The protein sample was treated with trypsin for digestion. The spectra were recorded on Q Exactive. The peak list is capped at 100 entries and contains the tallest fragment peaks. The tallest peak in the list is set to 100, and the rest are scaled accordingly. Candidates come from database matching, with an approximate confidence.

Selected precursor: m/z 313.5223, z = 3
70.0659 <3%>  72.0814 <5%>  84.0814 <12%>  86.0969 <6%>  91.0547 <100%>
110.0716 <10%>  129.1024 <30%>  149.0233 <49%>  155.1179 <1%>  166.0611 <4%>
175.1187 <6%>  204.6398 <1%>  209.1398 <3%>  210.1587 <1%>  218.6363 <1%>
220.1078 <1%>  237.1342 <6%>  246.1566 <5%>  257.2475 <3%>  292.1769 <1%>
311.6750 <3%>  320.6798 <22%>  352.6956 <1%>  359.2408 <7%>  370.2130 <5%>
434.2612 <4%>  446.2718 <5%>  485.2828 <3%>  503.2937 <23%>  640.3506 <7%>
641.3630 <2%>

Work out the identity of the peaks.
[(175.1187, "y1 +R"), (246.1566, "y2 +A"), (359.2408, "y3 +L"), (446.2718, "y4 +S"), (503.2937, "y5 +G"), (640.3506, "y6 +H"), (320.6798, "y6(2+)"), (370.2130, "y7(2+) +V"), (434.2612, "y8(2+) +K"), (218.6363, "b4(2+)"), (485.2828, "y5-H2O"), (311.6750, "y6-H2O(2+)"), (72.0814, "Imm-V"), (84.0814, "Imm-K-NH3"), (86.0969, "Imm-L/I"), (110.0716, "Imm-H")]

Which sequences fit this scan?
AKVHGSLAR - 99%